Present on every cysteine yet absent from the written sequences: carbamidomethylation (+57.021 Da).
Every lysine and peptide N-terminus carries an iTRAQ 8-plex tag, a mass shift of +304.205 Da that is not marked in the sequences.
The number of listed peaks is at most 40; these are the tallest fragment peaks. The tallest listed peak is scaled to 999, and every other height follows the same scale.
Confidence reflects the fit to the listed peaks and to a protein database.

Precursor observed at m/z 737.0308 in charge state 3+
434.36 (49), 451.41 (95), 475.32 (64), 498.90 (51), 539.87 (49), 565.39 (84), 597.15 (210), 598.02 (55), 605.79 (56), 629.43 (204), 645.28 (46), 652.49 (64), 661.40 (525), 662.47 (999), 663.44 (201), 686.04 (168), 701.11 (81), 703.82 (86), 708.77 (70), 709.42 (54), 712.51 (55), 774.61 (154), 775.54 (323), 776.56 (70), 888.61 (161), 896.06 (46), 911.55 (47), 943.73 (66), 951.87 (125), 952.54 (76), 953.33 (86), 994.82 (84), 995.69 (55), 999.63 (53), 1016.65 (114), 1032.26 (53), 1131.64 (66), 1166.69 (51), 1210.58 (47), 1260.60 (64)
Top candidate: SGM(+15.99)SHEEDQLIPNLYR
Estimated probability: 0.99
Competing matches: none
Modified residues: oxidation on M3
Monoisotopic mass: 2208.0788 Da
Error: -3.7 ppm
Intensity explained: 67%
Cleavages seen: 8 of 15
Observed mass: 2208.071 Da
Marked peaks: y5 (662.47), b9^2 (661.40), y6 (775.54), b8^2 (597.15), y5 iso1 (663.44), y7 (888.61), b11^2 (774.61), y8 (1016.65), y3 (451.41), y4 (565.39), y6 iso1 (776.56), y9 (1131.64), b6^2 (475.32), y10 (1260.60), b9-18^2 (652.49), y8-17 (999.63), b7^2 (539.87), y3-17 (434.36)

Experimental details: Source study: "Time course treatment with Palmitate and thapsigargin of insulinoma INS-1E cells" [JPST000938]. Biological source: Rattus rattus. Sample conditions: material: INS-1E insulinoma cells; strain: INS-1E. Digestion of the proteins employed trypsin. The fragmentation method was CID, and the measurements were made on LTQ Orbitrap Velos. Fragment m/z values are accurate only to about 0.5.